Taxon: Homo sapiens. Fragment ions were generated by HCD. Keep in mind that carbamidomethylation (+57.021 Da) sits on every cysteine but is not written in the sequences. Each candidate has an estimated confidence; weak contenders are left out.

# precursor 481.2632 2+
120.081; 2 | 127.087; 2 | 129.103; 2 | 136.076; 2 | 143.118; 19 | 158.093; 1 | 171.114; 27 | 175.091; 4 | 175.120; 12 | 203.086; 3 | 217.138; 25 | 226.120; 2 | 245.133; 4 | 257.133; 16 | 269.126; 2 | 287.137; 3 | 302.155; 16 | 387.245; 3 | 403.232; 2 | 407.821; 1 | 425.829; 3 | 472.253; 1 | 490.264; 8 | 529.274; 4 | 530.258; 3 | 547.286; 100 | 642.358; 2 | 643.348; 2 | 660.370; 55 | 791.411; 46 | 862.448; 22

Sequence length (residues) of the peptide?
A total of 9 residues.

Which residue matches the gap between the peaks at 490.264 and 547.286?
Delta = 57.022; match: glycine (G) (residue mass 57.021).

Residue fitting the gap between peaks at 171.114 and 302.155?
Between the peaks lies a gap of 131.041, matching methionine (M), for which the residue mass is 131.040.

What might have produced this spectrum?
VAMIGSVER (99%)

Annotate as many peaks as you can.
143.118 a2, 158.093 y1-NH3, 171.114 b2, 175.091 AM-CO internal, 175.120 y1, 203.086 AM internal, 217.138 MI-CO internal, 245.133 MI internal, 287.137 y2-NH3, 302.155 b3, 403.232 y3, 472.253 y4-H2O, 490.264 y4, 529.274 y5-H2O, 530.258 y5-NH3, 547.286 y5, 642.358 y6-H2O, 643.348 y6-NH3, 660.370 y6, 791.411 y7, 862.448 y8

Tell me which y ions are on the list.
y1, y3, y4, y5, y6, y7 and y8.